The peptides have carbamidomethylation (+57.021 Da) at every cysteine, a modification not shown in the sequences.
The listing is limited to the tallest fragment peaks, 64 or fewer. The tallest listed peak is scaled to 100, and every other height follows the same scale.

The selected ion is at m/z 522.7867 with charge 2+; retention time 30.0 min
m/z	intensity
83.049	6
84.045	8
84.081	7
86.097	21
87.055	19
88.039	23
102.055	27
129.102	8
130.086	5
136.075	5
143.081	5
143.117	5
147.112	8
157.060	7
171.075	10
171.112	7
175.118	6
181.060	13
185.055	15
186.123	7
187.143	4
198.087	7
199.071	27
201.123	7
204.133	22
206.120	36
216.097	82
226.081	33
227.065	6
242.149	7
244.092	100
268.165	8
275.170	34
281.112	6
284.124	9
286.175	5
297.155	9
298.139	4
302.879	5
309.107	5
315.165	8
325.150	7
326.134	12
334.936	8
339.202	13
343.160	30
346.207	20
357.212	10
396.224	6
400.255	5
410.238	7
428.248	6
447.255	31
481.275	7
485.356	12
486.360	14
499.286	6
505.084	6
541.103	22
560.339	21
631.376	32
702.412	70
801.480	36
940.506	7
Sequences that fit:
1. NEVAALTAAGK [confident]
Elemental formula: C44H77N13O16; Calculated monoisotopic mass: 1043.5611 Da; Bond coverage: 9 of 10; Protein's organism: Mus musculus; Precursor neutral mass: 1043.559 Da; Order not fixed by the main ion series: N1-E2
Marked peaks: y_1 = 147.11, y_2 = 204.13, y_3 = 275.17, y_4 = 346.21, y_5 = 447.26, y_6 = 560.34, y_7 = 631.38, y_8 = 702.41, y_9 = 801.48, b_2 = 244.09, b_3 = 343.16, y_1-H2O = 129.10, y_1-NH3 = 130.09, y_2-H2O = 186.12, b_2-H2O = 226.08, b_2-NH3 = 227.07, b_3-H2O = 325.15, b_3-NH3 = 326.13, a_1 = 87.06, a_2 = 216.10, a_3 = 315.17, internal AA = 143.08, internal VA-CO = 143.12, internal VA = 171.11, internal VAA = 242.15, internal ALT-H2O = 268.17, internal ALT = 286.18, internal AALT = 357.21, immonium E-H2O = 84.05, immonium K-NH3 = 84.08, immonium L/I = 86.10, immonium E = 102.06

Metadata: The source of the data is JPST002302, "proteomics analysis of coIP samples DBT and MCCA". The biological material was derived from Mus musculus. Conditions of this sample: treatment: anti-DBT antibody pull-down. Proteolysis: trypsin. Instrument: Q Exactive (fragmentation by HCD).